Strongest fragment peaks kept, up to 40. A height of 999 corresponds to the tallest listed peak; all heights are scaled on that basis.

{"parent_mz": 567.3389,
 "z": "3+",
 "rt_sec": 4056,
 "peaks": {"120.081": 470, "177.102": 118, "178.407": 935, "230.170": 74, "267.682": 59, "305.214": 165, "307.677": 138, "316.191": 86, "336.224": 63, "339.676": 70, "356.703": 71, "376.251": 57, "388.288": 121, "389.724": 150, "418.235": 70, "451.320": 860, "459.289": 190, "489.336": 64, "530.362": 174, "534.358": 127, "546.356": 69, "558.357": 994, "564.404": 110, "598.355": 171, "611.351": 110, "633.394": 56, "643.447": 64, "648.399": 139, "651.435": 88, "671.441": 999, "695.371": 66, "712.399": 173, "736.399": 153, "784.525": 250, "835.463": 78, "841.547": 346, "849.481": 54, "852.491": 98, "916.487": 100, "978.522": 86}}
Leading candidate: [TMTpro]-PGVLLGFNM[Oxidation]K[TMTpro]
Chance of being right: 99%
Next best: none
Modified residues: a TMTpro tag on the N-terminus, oxidation on M9 and a TMTpro tag on K10 | Theoretical neutral mass: 1698.9988 Da | Explained intensity: 66% | Bond coverage: 8 of 9 | From protein: Activity-dependent neuroprotector homeobox protein (ADNP, Q9H2P0) | Location: 820-829 | Protein's organism: Homo sapiens
Fragment ions: 451.320 y1 +K[TMTpro] | 598.355 y2 +M[Oxidation] | 712.399 y3 +N | 356.703 y3²⁺ | 916.487 y5 +GF | 459.289 b2 +[TMTpro]-PG | 558.357 b3 +V | 671.441 b4 +L | 784.525 b5 +L | 841.547 b6 +G | 534.358 y2-CH4SO | 648.399 y3-CH4SO | 695.371 y3-NH3 | 852.491 y5-CH4SO | 530.362 a3 | 643.447 a4 | 120.081 F immonium | 305.214 cleaved tag

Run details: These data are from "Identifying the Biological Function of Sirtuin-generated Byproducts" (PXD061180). The sample originates from Homo sapiens. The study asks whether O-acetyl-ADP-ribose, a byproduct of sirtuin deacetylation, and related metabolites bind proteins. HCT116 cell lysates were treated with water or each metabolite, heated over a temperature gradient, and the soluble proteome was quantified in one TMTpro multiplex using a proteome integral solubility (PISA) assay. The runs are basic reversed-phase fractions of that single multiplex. Sample details: strain: HCT116; material: cell lysate; extract: soluble fraction after 48-58 °C heat gradient; multiplexed treatments: water control, O-acetyl-ADP-ribose, ADP-ribose, nicotinamide, NAD, AMP (1 mM each). The digestion used trypsin. Data were collected with HCD fragmentation on Orbitrap Fusion Lumos.